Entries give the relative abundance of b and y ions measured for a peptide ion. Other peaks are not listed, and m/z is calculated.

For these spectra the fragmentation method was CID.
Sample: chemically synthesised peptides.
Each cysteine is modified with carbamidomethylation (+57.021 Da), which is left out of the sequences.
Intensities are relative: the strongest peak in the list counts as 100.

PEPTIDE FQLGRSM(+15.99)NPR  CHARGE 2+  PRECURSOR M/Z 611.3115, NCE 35
175.12	2	y1
272.17	11	y2
276.13	13	b2
386.21	5	y3
389.22	4	b3
417.21	2	y7++
418.71	2	b7++
446.24	2	b4
473.75	5	y8++
475.73	5	b8++
524.26	4	b9++
533.25	6	y4
537.78	4	y9++
602.34	100	b5
620.28	8	y5
689.37	3	b6
776.38	1	y6
833.40	3	y7
836.41	3	b7
946.49	2	y8
950.45	14	b8
1047.50	4	b9
1074.55	3	y9

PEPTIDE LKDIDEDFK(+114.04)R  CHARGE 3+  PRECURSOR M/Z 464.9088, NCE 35
175.12	11	y1
209.13	2	y2++
242.19	14	b2
282.67	28	y3++
293.17	6	b5++
340.18	20	y4++
357.21	15	b3
404.70	30	y5++
415.20	30	b7++
417.26	48	y2
470.30	3	b4
488.73	4	b8++
518.76	15	y7++
564.33	33	y3
576.27	82	y8++
585.32	47	b5
609.80	12	b9++
640.32	100	y9++
679.35	22	y4
714.37	9	b6
808.39	4	y5
829.39	21	b7
923.42	5	y6

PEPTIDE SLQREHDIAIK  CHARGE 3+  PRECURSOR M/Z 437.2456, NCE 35
147.11	8	y1
201.12	7	b2
260.20	4	y2
331.23	5	y3
348.71	5	y6++
376.20	17	b6++
413.23	4	y7++
444.32	11	y4
485.28	1	b4
490.25	27	b8++
491.28	12	y8++
525.77	100	b9++
555.31	61	y9++
559.34	15	y5
582.31	29	b10++
611.85	5	y10++
614.33	5	b5
696.40	1	y6
1050.53	1	b9

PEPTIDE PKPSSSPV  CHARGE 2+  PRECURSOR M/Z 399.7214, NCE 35
215.14	91	y2
226.15	59	b2
302.17	11	y3
323.21	33	b3
341.18	34	b7++
389.20	2	y4
410.24	4	b4
497.27	9	b5
573.29	100	y6
584.30	62	b6
701.38	6	y7

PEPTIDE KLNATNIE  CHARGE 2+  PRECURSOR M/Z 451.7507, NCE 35
148.06	32	y1
242.19	2	b2
261.14	13	y2
321.68	1	b6++
356.23	7	b3
375.19	6	y3
378.22	27	b7++
427.27	13	b4
476.24	9	y4
528.31	8	b5
547.27	4	y5
642.36	31	b6
661.32	3	y6
755.44	100	b7
774.40	5	y7

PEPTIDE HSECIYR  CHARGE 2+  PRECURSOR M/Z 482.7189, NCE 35
175.12	8	y1
225.10	25	b2
306.15	7	y4++
314.13	1	b5++
338.18	6	y2
354.14	3	b3
395.66	12	b6++
451.27	4	y3
514.17	2	b4
611.30	22	y4
627.26	8	b5
740.34	64	y5
790.32	10	b6
827.37	100	y6

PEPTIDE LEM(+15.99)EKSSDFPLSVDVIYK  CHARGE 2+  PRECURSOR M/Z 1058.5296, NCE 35
310.18	5	y2
390.17	3	b3
423.26	8	y3
517.30	5	y9++
519.21	10	b4
522.33	18	y4
590.83	2	y10++
637.36	18	y5
647.31	11	b5
690.82	2	b12++
734.34	11	b6
735.38	3	y13++
736.42	10	y6
740.36	3	b13++
797.87	13	b14++
799.43	10	y14++
821.37	8	b7
823.46	20	y7
847.40	7	b15++
863.95	5	y15++
903.95	7	b16++
936.54	64	y8
937.47	43	y16++
985.48	13	b17++
1001.99	8	y17++
1033.59	80	y9
1083.47	28	b9
1180.52	100	b10
1293.60	11	b11
1295.69	15	y11
1380.64	5	b12
1382.72	33	y12
1469.75	51	y13
1479.70	13	b13
1594.73	18	b14
1597.85	13	y14
1693.80	11	b15
1726.89	5	y15
1806.88	13	b16
1873.93	2	y16
1969.95	2	b17

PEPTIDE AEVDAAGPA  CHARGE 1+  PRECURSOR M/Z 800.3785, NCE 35
300.16	4	b3
315.17	5	y4
386.20	6	y5
415.18	4	b4
486.22	8	b5
501.23	3	y6
557.26	50	b6
600.30	5	y7
614.28	100	b7
711.33	22	b8
729.34	3	y8

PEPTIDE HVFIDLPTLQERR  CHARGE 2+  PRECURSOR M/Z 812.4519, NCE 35
237.13	7	b2
331.22	8	y2
384.20	5	b3
450.26	1	y7++
497.29	5	b4
506.80	20	y8++
564.31	3	y9++
612.31	68	b5
620.85	2	y10++
647.35	2	b11++
694.39	18	y11++
701.41	2	y5
725.40	14	b6
743.92	7	y12++
899.51	9	y7
1012.59	100	y8
1036.58	1	b9
1127.62	4	y9
1164.64	2	b10
1240.70	2	y10
1293.68	12	b11
1387.77	4	y11
1449.78	9	b12

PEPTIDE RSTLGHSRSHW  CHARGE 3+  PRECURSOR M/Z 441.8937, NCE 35
205.10	12	y1
326.68	7	b6++
336.66	2	y5++
342.16	1	y2
345.19	1	b3
370.20	2	b7++
405.19	5	y6++
433.70	9	y7++
448.25	3	b8++
458.27	2	b4
491.76	3	b9++
515.29	12	b5
540.77	1	y9++
560.29	100	b10++
584.29	2	y10++
585.29	2	y4
652.35	1	b6
672.32	9	y5

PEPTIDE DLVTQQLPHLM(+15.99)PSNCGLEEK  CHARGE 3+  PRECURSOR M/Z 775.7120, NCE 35
229.12	5	b2
328.19	9	b3
429.23	5	b4
517.23	3	y9++
518.28	1	y4
557.29	3	b5
646.84	2	b11++
647.29	2	y11++
685.35	5	b6
695.36	1	b12++
715.82	3	y12++
735.33	2	y6
738.88	1	b13++
764.35	59	y13++
798.44	11	b7
820.89	22	y14++
875.92	8	b15++
884.92	30	y15++
936.41	2	y8
948.95	20	y16++
999.47	100	y17++
1025.49	2	b18++
1033.46	7	y9
1049.01	15	y18++

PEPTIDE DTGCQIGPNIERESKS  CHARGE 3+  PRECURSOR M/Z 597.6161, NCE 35
217.08	4	b2
303.66	2	y5++
321.18	2	y3
434.13	5	b4
450.22	1	y4
530.28	18	y9++
558.79	61	y10++
562.19	14	b5
606.32	2	y5
615.33	30	y11++
671.31	6	b12++
675.28	13	b6
679.36	33	y12++
732.30	3	b7
735.36	4	y6
759.37	15	y13++
779.35	3	b14++
787.88	100	y14++
838.41	3	y15++
843.40	6	b15++

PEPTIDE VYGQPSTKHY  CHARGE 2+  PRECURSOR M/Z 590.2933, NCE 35
263.14	26	b2
319.14	9	y2
320.16	6	b3
430.72	1	y7++
447.24	2	y3
448.22	17	b4
459.23	26	y8++
499.76	10	b9++
540.76	32	y9++
545.27	3	b5
548.28	3	y4
635.31	3	y5
732.37	100	y6
733.35	26	b7
861.45	5	b8
917.45	29	y8

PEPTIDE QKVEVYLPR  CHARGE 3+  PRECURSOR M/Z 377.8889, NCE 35
129.08	1	b2++
136.59	15	y2++
175.12	5	y1
272.17	100	y2
274.66	50	y4++
292.67	28	b5++
324.20	6	y5++
356.23	4	b3
385.26	72	y3
430.75	16	b7++
438.25	4	y7++
485.27	6	b4
502.30	6	y8++
548.32	70	y4
584.34	10	b5
647.39	5	y5
747.40	5	b6